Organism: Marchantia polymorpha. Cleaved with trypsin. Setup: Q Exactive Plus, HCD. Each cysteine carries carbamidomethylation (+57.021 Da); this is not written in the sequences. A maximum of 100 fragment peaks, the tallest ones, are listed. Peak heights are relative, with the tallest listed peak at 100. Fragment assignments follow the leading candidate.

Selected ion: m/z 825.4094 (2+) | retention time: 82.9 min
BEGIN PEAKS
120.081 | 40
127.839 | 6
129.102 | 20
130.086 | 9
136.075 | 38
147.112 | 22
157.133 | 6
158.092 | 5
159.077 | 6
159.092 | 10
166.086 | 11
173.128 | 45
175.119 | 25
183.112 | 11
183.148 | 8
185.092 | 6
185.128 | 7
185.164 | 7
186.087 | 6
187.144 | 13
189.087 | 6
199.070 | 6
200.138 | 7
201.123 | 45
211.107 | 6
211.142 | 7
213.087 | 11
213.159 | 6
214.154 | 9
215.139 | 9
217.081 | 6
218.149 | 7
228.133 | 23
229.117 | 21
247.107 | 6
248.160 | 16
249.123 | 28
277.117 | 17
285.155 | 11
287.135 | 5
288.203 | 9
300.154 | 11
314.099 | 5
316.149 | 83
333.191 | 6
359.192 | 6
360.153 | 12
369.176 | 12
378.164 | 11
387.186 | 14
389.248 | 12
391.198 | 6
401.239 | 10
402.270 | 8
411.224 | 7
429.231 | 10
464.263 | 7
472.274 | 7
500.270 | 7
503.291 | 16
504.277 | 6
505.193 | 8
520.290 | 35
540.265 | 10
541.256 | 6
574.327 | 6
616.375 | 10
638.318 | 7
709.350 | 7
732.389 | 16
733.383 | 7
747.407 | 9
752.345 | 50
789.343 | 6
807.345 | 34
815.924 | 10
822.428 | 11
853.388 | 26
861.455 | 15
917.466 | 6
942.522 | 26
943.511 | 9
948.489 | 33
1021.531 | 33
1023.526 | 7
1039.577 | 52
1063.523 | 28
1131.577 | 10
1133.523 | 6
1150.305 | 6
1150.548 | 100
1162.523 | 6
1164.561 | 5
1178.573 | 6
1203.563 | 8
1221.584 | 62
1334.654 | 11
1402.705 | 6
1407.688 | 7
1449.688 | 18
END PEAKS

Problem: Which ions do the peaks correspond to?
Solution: 175.119 is y1 +R, 288.203 is y2 +L, 389.248 is y3 +T, 503.291 is y4 +N, 616.375 is y5 +L, 747.407 is y6 +M, 861.455 is y7 +N, 948.489 is y8 +S, 1063.523 is y9 +D, 1150.548 is y10 +S, 1221.584 is y11 +A, 1334.654 is y12 +L, 1449.688 is y13 +D, 201.123 is b2 +SI, 316.149 is b3 +D, 429.231 is b4 +L, 500.270 is b5 +A, 158.092 is y1-17, 1133.523 is y10-17, 1203.563 is y11-18, 183.112 is b2-18, 411.224 is b4-18, 173.128 is a2, 401.239 is a4, 472.274 is a5, 300.154 is int. DLA, 387.186 is int. DLAS

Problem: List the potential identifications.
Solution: SIDLASDSNMLNTLR
Probability correct: 99%

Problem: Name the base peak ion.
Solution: The annotation at m/z 1150.548 is y10, which stands for the last 10 residues (SDSNMLNTLR), charge 1+.

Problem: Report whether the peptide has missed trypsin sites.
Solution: The peptide contains none.

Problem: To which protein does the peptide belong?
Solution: Probable UDP-N-acetylglucosamine--peptide N-acetylglucosaminyltransferase SPINDLY (AXG93_939s1350, A0A176VNS1), residues 918 to 932 (shared; other genes: 1).